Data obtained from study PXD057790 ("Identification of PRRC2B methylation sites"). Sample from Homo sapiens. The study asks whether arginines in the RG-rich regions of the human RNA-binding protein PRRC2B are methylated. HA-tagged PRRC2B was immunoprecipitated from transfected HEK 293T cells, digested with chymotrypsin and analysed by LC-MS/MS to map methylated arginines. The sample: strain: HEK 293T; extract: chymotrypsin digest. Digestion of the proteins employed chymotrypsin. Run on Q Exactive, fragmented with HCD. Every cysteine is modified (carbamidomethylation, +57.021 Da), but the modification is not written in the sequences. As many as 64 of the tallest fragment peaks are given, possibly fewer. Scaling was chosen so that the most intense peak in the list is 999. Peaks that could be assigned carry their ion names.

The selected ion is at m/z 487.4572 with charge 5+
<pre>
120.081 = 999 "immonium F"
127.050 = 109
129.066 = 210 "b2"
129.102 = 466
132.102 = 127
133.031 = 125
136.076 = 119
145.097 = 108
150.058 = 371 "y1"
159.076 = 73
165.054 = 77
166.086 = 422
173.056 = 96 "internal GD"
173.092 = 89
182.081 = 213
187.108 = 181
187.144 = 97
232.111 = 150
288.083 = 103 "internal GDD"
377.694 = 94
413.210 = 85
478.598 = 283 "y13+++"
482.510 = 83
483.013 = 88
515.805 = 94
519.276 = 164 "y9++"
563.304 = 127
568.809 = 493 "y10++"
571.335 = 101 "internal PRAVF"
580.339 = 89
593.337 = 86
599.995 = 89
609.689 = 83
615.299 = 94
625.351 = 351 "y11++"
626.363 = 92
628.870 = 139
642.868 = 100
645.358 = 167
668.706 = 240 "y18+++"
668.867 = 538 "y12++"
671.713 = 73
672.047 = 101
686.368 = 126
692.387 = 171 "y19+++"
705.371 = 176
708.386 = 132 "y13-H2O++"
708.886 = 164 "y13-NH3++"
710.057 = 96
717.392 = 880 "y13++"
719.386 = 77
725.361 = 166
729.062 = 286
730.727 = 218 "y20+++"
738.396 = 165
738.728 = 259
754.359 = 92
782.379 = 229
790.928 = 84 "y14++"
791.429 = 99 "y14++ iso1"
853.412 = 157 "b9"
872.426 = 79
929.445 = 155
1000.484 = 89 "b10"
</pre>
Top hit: AGDDAPRAVFPSIVGRPRHQGVM
Confidence: confident
Close rivals: nothing close
PTMs: none; Calculated mass: 2432.2495 Da; Error: +0.0 ppm; Matched intensity: 50%; Bond coverage: 11 of 22; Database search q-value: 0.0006; Stretches of unproven order: A1-G2, P6-V9, G15-V22